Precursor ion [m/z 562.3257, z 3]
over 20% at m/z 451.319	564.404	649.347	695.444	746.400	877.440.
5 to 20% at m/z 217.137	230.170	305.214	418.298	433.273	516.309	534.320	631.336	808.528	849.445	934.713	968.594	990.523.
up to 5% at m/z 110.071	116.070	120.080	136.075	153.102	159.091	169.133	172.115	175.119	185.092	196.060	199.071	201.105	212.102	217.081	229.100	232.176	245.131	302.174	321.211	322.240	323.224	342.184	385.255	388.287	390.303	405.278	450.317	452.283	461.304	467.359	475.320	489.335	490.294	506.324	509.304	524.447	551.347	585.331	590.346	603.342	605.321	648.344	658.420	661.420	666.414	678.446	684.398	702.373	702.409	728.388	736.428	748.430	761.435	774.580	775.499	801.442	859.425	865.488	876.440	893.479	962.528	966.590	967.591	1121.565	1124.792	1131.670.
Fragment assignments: 649.35 = b3, 877.44 = b5, 451.32 = y1, 564.40 = y2, 746.40 = b4, 695.44 = y3, 849.45 = a5, 433.27 = b1, 990.52 = b6, 217.14 = internal MI-28, 631.34 = b3-18, 305.21 = whole tag, 808.53 = y4, 534.32 = b2, 516.31 = b2-18, 229.10 = internal PM, 201.11 = internal PM-28, 728.39 = b4-18, 962.53 = a6, 245.13 = internal MI, 217.08 = internal TD, 405.28 = a1, 1121.57 = b7, 342.18 = internal PMI, 859.43 = b5-18, 506.32 = a2, 199.07 = internal TD-18
Ranking: {"[+304.2071]-QTDPMIMLK[+304.2071]": 0.99}
Molecular formula: C62[13C]14H131N13[15N]4O20S2; Theoretical neutral mass: 1683.9549 Da; Error: +0.2 ppm; Matched intensity: 78%; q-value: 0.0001; Species: Mus musculus; Stretches of unproven order: none

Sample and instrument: Sample source (organism): Mus musculus. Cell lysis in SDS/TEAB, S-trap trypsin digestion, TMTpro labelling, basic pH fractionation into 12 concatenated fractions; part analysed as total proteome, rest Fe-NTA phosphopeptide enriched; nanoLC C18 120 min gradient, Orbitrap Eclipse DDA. The sample: material: chondrocytes; extract: total protein (unenriched); fraction: 10. Cleaved with trypsin.